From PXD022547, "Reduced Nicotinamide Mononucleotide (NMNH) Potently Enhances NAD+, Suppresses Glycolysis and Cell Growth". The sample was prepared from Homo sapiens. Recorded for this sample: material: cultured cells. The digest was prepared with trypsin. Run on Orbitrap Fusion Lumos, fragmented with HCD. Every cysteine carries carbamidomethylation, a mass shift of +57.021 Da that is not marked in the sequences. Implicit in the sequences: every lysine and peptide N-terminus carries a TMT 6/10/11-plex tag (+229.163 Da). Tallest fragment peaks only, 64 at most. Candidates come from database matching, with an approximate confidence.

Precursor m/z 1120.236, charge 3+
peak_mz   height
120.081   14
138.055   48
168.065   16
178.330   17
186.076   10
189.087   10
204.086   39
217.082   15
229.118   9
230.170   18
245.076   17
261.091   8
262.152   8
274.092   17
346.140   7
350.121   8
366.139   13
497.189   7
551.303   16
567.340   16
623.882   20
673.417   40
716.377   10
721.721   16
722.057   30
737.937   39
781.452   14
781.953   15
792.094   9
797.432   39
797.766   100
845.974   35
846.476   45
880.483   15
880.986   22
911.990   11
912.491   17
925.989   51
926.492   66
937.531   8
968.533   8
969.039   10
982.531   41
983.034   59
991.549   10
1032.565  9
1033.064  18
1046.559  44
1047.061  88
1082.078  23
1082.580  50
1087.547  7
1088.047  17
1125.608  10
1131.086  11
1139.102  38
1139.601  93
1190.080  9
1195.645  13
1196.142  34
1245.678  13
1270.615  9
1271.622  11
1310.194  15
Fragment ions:
F immonium 120.081
cleaved tag 230.170
y2-H2O 245.076
y3 350.121
y4 497.189
b3 551.303
b6^2 567.340
b7^2 623.882
b8^2 673.417
b9^2 737.937
b10^2 781.452
b10^2 M+1 781.953
b11^2 845.974
b11^2 M+1 846.476
b12^2 925.989
b12^2 M+1 926.492
b13^2 982.531
b13^2 M+1 983.034
b14^2 1046.559
b14^2 M+1 1047.061
b15^2 1082.078
b15^2 M+1 1082.580
b16^2 1139.102
b16^2 M+1 1139.601
b17^2 1195.645
b17^2 M+1 1196.142
Top hit: YGTPQKLVESECLQANLVEMLFSED
Probability: 0.99
Competing matches: none
Mods: only the fixed ones | Elemental formula: C142[13C]8H238N32[15N]2O48S2 | Monoisotopic mass: 3357.6878 Da | Share of listed intensity explained: 58% | Protein: Thioredoxin domain-containing protein 17 (TXNDC17, Q9BRA2) | Protein positions: 99-123 | Species: Homo sapiens | Measured neutral mass: 3357.686 Da